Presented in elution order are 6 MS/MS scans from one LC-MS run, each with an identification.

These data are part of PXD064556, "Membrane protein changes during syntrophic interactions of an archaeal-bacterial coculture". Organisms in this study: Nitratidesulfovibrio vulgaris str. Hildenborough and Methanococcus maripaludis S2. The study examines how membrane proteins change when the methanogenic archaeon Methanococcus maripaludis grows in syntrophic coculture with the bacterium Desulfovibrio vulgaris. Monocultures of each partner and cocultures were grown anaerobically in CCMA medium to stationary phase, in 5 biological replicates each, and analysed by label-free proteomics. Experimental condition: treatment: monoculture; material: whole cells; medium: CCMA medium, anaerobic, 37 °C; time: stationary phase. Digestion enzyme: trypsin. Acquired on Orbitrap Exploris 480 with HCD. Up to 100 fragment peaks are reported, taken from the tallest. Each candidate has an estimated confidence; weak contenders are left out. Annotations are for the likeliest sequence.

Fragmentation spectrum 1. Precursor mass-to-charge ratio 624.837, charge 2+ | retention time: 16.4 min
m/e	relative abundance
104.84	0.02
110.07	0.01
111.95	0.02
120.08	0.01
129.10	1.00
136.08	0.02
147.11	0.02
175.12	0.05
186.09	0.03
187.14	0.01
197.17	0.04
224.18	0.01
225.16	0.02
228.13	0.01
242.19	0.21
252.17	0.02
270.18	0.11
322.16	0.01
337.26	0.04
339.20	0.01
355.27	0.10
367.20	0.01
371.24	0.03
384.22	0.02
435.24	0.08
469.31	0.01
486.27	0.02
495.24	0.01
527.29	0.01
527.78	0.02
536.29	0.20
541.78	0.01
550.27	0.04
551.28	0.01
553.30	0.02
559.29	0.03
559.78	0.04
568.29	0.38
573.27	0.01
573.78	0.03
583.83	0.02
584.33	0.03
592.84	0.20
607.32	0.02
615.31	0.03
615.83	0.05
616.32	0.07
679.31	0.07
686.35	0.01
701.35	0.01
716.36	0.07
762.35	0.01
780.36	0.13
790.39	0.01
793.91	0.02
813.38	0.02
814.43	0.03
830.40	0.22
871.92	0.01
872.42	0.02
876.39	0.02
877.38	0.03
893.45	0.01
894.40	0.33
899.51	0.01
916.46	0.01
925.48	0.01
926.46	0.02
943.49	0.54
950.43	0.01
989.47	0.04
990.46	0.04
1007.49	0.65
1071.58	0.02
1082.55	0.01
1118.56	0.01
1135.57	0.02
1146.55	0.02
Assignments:
175.12 → y1
224.18 → b2-H2O
225.16 → b2-NH3
228.13 → int. LN
242.19 → b2
322.16 → y2
337.26 → b3-H2O
355.27 → b3
371.24 → y3-CH4SO
435.24 → y3
469.31 → b4
486.27 → y4-CH4SO
495.24 → y8-H2O 2+
536.29 → y9-CH4SO 2+
550.27 → y4
559.29 → y9-H2O 2+
559.78 → y9-NH3 2+
568.29 → y9 2+
592.84 → p-CH4SO 2+
615.31 → y5-CH4SO
615.83 → p-H2O 2+
616.32 → p-NH3 2+
679.31 → y5
716.36 → y6-CH4SO
762.35 → y6-H2O
780.36 → y6
814.43 → b7
830.40 → y7-CH4SO
876.39 → y7-H2O
877.38 → y7-NH3
894.40 → y7
943.49 → y8-CH4SO
989.47 → y8-H2O
990.46 → y8-NH3
1007.49 → y8
1071.58 → y9-CH4SO
1118.56 → y9-NH3
1135.57 → y9
Leading candidate: IKLNTEDIM[+15.9949]R
ID confidence: 99%
Cleavages seen: 9 of 9
Species: Methanococcus maripaludis

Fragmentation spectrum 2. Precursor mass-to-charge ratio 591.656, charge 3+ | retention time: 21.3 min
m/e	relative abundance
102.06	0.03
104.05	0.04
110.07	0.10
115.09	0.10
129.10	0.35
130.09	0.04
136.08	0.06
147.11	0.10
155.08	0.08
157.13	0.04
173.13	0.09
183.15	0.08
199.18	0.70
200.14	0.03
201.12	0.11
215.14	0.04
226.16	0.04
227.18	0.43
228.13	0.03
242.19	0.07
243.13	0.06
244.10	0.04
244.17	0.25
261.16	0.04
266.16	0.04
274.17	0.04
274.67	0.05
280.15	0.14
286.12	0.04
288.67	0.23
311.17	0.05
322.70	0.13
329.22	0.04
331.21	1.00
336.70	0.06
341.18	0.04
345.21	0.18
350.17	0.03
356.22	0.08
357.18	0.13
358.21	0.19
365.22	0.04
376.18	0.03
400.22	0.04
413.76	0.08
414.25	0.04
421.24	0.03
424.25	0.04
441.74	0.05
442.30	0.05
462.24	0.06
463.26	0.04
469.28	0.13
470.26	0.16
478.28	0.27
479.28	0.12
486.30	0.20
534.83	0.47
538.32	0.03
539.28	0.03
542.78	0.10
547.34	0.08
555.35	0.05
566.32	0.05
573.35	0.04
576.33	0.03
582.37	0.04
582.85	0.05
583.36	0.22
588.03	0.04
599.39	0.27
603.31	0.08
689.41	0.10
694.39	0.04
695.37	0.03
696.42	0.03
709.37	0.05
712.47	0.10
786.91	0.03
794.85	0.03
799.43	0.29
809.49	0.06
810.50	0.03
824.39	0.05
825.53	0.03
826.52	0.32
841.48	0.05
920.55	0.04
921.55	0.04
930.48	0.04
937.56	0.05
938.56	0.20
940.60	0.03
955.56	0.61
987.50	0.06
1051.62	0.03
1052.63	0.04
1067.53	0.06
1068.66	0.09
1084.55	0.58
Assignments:
104.05 → imm. M
110.07 → imm. H
129.10 → y1-H2O
130.09 → y1-NH3
147.11 → y1
261.16 → y2
266.16 → b2
280.15 → b5-NH3 2+
286.12 → int. PGM
288.67 → b5 2+
311.17 → int. VNP
336.70 → b6-NH3 2+
345.21 → b6 2+
376.18 → y3
400.22 → y7 2+
462.24 → b4-NH3
479.28 → b4
542.78 → y10 2+
576.33 → b5
603.31 → y5
689.41 → b6
799.43 → y7
930.48 → y8
987.50 → y9
1084.55 → y10
Leading candidate: HKVNPIPGMPVNIDNK
ID confidence: 99%
Cleavages seen: 11 of 15
Species: Methanococcus maripaludis
Likely also present: ILENLIKNPK, 2+, precursor 591.37. Ions: b2 227.18, y2 244.17, b3 356.22, y3 358.21, b4 470.26, y4 486.30, y5 599.39, y6 712.47, y7 826.52, y8 955.56

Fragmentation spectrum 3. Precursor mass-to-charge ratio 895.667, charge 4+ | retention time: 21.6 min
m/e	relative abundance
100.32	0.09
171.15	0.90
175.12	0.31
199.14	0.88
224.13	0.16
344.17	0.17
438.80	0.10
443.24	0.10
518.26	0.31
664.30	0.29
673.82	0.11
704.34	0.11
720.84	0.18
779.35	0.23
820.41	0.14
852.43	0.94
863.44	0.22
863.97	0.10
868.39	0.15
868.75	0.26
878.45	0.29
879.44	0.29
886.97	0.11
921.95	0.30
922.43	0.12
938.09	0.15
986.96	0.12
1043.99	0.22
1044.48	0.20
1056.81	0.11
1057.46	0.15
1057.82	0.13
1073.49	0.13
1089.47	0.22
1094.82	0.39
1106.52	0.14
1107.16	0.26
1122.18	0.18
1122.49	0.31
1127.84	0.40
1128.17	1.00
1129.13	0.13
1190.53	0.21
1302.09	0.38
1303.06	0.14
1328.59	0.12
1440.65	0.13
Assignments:
171.15 → a2
175.12 → y1
199.14 → b2
664.30 → y13 2+
673.82 → b14 2+
720.84 → y14 2+
868.39 → y25 3+
921.95 → y18 2+
1043.99 → y20 2+
1056.81 → y31 3+
1094.82 → y32 3+
1127.84 → y33 3+
1128.17 → y33 3+ isotope
1190.53 → y12
1302.09 → y25 2+
1328.59 → y26-H2O 2+
1440.65 → y14
Leading candidate: VVVNGNADHAPGNTM[+15.9949]DEGFVVIHGSSGDVTGHSMR
ID confidence: 90%
Cleavages seen: 11 of 34
Species: Methanococcus maripaludis

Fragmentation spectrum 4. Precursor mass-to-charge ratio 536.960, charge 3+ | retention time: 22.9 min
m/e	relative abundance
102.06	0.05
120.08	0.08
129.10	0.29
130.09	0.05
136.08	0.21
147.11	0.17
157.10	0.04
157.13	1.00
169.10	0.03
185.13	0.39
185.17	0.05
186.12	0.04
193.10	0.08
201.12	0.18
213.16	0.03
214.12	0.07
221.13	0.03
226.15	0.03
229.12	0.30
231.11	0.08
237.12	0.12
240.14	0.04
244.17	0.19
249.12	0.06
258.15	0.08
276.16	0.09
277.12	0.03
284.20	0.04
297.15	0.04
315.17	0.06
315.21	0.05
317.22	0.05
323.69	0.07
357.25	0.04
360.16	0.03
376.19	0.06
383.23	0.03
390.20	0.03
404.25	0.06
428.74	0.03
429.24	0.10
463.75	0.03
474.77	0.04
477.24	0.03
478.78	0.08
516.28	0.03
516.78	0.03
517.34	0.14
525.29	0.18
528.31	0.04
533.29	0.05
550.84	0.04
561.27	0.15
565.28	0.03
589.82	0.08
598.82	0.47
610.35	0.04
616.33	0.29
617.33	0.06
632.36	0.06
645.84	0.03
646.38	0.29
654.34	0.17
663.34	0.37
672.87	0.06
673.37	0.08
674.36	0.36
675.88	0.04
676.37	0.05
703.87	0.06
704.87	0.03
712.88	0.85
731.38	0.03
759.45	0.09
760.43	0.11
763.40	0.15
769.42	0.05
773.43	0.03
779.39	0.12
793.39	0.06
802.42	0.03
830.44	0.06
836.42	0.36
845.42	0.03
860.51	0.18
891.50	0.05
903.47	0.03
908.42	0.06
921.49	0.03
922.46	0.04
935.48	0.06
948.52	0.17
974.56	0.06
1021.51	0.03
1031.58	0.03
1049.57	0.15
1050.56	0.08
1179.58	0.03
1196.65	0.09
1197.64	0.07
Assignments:
102.06 → imm. E
120.08 → imm. F
129.10 → y1-H2O
130.09 → y1-NH3
147.11 → y1
157.13 → a2
185.13 → b2
185.17 → int. IV-CO
186.12 → int. GK
201.12 → int. VE-CO
213.16 → int. IV
221.13 → int. FT-CO
229.12 → int. VE
231.11 → int. FT-H2O
249.12 → int. FT
258.15 → y2-H2O
276.16 → y2
277.12 → int. EF
284.20 → b3
376.19 → int. VEF
404.25 → y3
474.77 → y8 2+
477.24 → int. VEFT
516.28 → y9-H2O 2+
516.78 → y9-NH3 2+
517.34 → y4
525.29 → y9 2+
589.82 → y10-H2O 2+
598.82 → y10 2+
632.36 → y5
654.34 → y11-H2O 2+
663.34 → y11 2+
703.87 → y12-H2O 2+
712.88 → y12 2+
763.40 → y6
769.42 → y13 2+
891.50 → y7
948.52 → y8
1049.57 → y9
1196.65 → y10
Leading candidate: AIVEFTGKMDLKEK
ID confidence: 99%
Cleavages seen: 13 of 13
Species: Methanococcus maripaludis
Likely also present: M[+15.9949]KEVGIVGYGSDLPK, 3+, precursor 536.95. Ions: y2 244.17, y3 357.25, b5 561.27, y6 616.33, b6 674.36, b8 830.44, y8 836.42

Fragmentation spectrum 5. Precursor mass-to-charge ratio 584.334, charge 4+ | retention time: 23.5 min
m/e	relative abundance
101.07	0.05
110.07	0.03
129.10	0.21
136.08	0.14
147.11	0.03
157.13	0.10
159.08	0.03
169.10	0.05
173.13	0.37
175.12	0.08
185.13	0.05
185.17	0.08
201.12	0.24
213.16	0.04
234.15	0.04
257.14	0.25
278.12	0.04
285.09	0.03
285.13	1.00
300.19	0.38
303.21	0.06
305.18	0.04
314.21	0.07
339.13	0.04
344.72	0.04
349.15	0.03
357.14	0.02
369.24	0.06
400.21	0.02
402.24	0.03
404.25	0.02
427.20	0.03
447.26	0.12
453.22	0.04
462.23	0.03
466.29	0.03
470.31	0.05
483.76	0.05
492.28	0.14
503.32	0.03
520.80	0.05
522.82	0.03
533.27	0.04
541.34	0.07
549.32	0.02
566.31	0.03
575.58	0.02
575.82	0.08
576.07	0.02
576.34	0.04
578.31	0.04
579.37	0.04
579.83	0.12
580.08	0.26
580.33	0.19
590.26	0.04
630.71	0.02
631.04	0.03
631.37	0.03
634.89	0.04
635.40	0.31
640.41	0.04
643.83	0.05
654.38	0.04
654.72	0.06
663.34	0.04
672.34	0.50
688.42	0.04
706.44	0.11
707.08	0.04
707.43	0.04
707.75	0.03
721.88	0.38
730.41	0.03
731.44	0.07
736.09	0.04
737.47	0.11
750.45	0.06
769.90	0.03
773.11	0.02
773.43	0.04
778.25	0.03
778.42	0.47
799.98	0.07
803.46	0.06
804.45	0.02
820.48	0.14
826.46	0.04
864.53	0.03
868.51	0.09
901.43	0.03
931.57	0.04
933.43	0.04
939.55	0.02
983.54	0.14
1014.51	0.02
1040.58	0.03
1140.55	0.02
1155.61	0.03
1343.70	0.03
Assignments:
101.07 → a1
129.10 → y1-H2O
136.08 → imm. Y
147.11 → y1
234.15 → y2
305.18 → y3
344.72 → y7 2+
357.14 → b4-NH3
402.24 → y8 2+
404.25 → y4
427.20 → b5-H2O
466.29 → y9 2+
503.32 → y5
522.82 → y10 2+
576.34 → y16 3+
579.37 → y11 2+
579.83 → p-H2O 4+
580.08 → p-NH3 4+
580.33 → p-NH3 4+ isotope
590.26 → b6-H2O
630.71 → y17 3+
631.04 → y17 3+ isotope
634.89 → y12-NH3 2+
654.38 → y18 3+
654.72 → y18 3+ isotope
688.42 → y7
707.08 → y20 3+
736.09 → y21 3+
750.45 → y14 2+
799.98 → y15 2+
803.46 → y8
931.57 → y9
933.43 → b9-NH3
Leading candidate: QSGTAYKVDVQLLKDGKVVASK
ID confidence: 99%
Cleavages seen: 17 of 21
Species: Methanococcus maripaludis
Likely also present: ALYNAPLHLR, 2+, precursor 584.34. Ions: y1 175.12, b2 185.13, b4 462.23, b5 533.27, y5 635.40, y6 706.44, y7 820.48, y8 983.54

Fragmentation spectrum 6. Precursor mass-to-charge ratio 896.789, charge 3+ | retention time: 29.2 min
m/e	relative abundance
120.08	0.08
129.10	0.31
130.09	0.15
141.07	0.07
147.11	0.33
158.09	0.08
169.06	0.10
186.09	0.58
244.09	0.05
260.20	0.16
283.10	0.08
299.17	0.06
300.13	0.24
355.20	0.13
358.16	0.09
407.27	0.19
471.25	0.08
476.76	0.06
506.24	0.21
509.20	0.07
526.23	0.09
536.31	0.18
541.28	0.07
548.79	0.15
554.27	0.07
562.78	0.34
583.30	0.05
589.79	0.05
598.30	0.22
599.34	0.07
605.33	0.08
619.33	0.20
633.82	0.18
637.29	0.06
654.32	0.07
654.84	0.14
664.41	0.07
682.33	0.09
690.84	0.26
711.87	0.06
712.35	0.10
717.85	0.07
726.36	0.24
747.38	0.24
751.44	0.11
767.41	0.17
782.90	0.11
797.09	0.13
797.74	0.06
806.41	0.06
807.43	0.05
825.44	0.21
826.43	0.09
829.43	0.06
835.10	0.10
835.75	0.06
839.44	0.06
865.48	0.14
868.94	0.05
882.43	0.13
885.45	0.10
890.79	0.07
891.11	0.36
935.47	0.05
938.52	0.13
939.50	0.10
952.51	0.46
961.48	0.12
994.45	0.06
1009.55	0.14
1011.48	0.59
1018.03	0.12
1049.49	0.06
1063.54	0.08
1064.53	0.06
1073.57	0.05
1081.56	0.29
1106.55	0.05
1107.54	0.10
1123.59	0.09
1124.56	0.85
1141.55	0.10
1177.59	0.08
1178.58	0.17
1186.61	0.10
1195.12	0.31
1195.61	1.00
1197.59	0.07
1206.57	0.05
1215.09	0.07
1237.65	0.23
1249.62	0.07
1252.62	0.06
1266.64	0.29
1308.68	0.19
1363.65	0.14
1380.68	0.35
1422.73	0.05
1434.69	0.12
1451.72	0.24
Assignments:
120.08 → imm. F
129.10 → y1-H2O
130.09 → y1-NH3
147.11 → y1
158.09 → a2
169.06 → b2-NH3
186.09 → b2
244.09 → int. NE
260.20 → y2
283.10 → b3-NH3
299.17 → int. LAN
300.13 → b3
355.20 → int. PEK
358.16 → int. IDE
407.27 → y3
471.25 → int. IDEL
476.76 → y8 2+
506.24 → b9 2+
509.20 → b5-NH3
526.23 → b5
536.31 → y4
541.28 → y9 2+
554.27 → b10-NH3 2+
562.78 → b10 2+
589.79 → y10-NH3 2+
598.30 → y10 2+
619.33 → b11 2+
633.82 → y11 2+
637.29 → b6-NH3
654.32 → b6
654.84 → b12 2+
664.41 → y5
682.33 → y12-NH3 2+
690.84 → y12 2+
711.87 → b13 2+
717.85 → y13-NH3 2+
726.36 → y13 2+
747.38 → b14 2+
751.44 → y6
767.41 → b7
782.90 → y14 2+
797.09 → y21 3+
835.10 → y22 3+
839.44 → y15 2+
865.48 → y7
868.94 → b16 2+
882.43 → b8
890.79 → p-H2O 3+
891.11 → p-NH3 3+
952.51 → y8
961.48 → y17 2+
994.45 → b9-NH3
1011.48 → b9
1018.03 → y18 2+
1063.54 → y9-H2O
1064.53 → y9-NH3
1081.56 → y9
1106.55 → b10-H2O
1107.54 → b10-NH3
1124.56 → b10
1141.55 → b21 2+
1177.59 → y10-H2O
1178.58 → y10-NH3
1186.61 → y21-NH3 2+
1195.12 → y21 2+
1195.61 → y10
1206.57 → b22-NH3 2+
1215.09 → b22 2+
1237.65 → b11
1249.62 → y11-NH3
1266.64 → y11
1308.68 → b12
1363.65 → y12-NH3
1380.68 → y12
1422.73 → b13
1434.69 → y13-NH3
1451.72 → y13
Leading candidate: ANNPEKIDELLANANESNSKEFLK
ID confidence: 99%
Cleavages seen: 21 of 23
Species: Methanococcus maripaludis